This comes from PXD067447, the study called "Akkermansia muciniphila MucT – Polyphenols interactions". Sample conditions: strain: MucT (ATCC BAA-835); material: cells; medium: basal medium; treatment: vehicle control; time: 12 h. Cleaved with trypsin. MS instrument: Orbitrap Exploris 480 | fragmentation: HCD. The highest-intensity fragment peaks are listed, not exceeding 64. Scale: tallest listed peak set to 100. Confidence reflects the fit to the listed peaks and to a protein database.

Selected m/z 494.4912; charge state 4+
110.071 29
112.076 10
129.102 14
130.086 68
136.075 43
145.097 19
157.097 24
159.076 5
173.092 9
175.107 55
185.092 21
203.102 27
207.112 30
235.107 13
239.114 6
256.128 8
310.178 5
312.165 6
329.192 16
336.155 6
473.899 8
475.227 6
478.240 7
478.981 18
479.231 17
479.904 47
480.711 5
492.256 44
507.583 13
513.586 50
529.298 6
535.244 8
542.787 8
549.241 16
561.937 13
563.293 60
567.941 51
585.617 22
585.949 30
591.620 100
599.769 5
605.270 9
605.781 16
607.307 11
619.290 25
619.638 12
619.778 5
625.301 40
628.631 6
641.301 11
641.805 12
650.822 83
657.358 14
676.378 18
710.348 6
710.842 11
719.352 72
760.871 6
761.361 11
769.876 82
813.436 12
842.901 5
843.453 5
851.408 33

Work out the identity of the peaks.
329.192 (y3 +GPR), 492.256 (y4 +Y), 563.293 (y5 +A), 676.378 (y6 +L), 813.436 (y7 +H), 542.787 (y9++ +RD), 607.307 (y10++ +E), 650.822 (y11++ +S), 719.352 (y12++ +H), 479.904 (y12+++), 769.876 (y13++ +T), 513.586 (y13+++), 851.408 (y14++ +Y), 567.941 (y14+++), 591.620 (y15+++ +A), 625.301 (y16+++ +T), 203.102 (b2 +TT), 312.165 (y3-NH3), 475.227 (y4-NH3), 710.348 (y12-H2O++), 710.842 (y12-NH3++), 760.871 (y13-H2O++), 761.361 (y13-NH3++), 842.901 (y14-NH3++), 185.092 (b2-H2O), 256.128 (b3-H2O), 175.107 (a2), 145.097 (int(TA-CO)), 173.092 (int(TA)), 207.112 (int(AY-CO)), 235.107 (int(AY)), 239.114 (int(TH)), 336.155 (int(TAY)), 110.071 (immonium H), 136.075 (immonium Y)

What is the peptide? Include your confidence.
TTAYTHSERDHLAYGPR (prob. 0.99)

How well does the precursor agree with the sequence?
The m/z calculates to 494.4909, so the error is +0.7 ppm.

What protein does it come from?
3D domain protein (Amuc_0550, B2UP18), residues 90 to 106.

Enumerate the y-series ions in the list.
y3, y4, y5, y6, y7, y9, y10, y11, y12, y13, y14, y15 and y16.

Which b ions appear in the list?
b2.